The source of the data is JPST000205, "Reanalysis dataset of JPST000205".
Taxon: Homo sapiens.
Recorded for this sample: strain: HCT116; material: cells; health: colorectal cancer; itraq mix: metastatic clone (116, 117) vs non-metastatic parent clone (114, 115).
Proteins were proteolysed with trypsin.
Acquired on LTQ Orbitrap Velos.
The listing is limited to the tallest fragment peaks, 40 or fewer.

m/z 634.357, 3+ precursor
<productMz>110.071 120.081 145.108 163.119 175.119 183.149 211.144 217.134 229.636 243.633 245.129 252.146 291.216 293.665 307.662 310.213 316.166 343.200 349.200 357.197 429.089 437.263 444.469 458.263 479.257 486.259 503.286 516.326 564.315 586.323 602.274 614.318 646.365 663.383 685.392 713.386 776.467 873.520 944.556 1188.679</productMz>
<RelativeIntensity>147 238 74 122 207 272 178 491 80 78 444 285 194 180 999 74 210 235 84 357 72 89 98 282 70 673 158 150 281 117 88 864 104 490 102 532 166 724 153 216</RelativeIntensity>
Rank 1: [+144.1021]-GFHQVPFAPIVFIER (99%)
PTMs: an iTRAQ 4-plex tag on the N-terminus
Calculated monoisotopic mass: 1900.0481 Da
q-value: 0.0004
Ions assigned: Imm-H 110.071 | Imm-F 120.081 | intact tag 145.108 | y1 175.119 | PI-CO internal 183.149 | PI internal 211.144 | PF-CO internal 217.134 | b3++ 243.633 | PF internal 245.129 | b4++ 307.662 | PIV internal 310.213 | PFA internal 316.166 | b2 349.200 | b5++ 357.197 | y7++ 437.263 | a3 458.263 | b7++ 479.257 | b3 486.259 | y4 564.315 | a4 586.323 | b4 614.318 | y5 663.383 | a5 685.392 | b5 713.386 | y6 776.467 | y7 873.520 | y8 944.556 | y10 1188.679